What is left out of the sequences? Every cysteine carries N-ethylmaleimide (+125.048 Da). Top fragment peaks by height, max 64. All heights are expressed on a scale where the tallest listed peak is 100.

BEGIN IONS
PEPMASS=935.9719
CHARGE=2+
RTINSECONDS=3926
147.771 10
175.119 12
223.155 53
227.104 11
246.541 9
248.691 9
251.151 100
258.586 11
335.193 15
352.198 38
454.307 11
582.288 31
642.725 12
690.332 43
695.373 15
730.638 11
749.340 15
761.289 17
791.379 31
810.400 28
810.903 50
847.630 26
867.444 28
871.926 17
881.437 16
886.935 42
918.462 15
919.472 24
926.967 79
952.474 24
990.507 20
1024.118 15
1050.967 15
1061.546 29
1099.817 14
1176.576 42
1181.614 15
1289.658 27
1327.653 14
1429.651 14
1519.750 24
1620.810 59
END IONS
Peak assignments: 335.193 (y3 +STK), 690.332 (y6 +PEE), 791.379 (y7 +T), 919.472 (y8 +K), 990.507 (y9 +A), 1061.546 (y10 +A), 1176.576 (y11 +D), 1289.658 (y12 +I), 1519.750 (y14 +TE), 1620.810 (y15 +T), 810.903 (y15++), 867.444 (y16++ +L), 251.151 (b2 +HL), 352.198 (b3 +T), 582.288 (b5 +TE), 695.373 (b6 +I), 810.400 (b7 +D), 881.437 (b8 +A), 952.474 (b9 +A), 1181.614 (b11 +KT), 223.155 (a2), 926.967 (precursor-H2O++), 227.104 (int PE)
Candidate: HLTTEIDAAKTPEESTK [high]
Precursor error: -1.5 ppm | Bond coverage: 11 of 16 | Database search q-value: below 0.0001 | Species: Drosophila melanogaster | Neutral mass: 1869.929 Da

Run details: The sample analysed here came from Drosophila melanogaster. Conditions of this sample: strain: S2R+; material: cells; genotype: control knockdown (lacZ dsRNA). Digestion protease: trypsin. Instrument: Q Exactive Plus, HCD.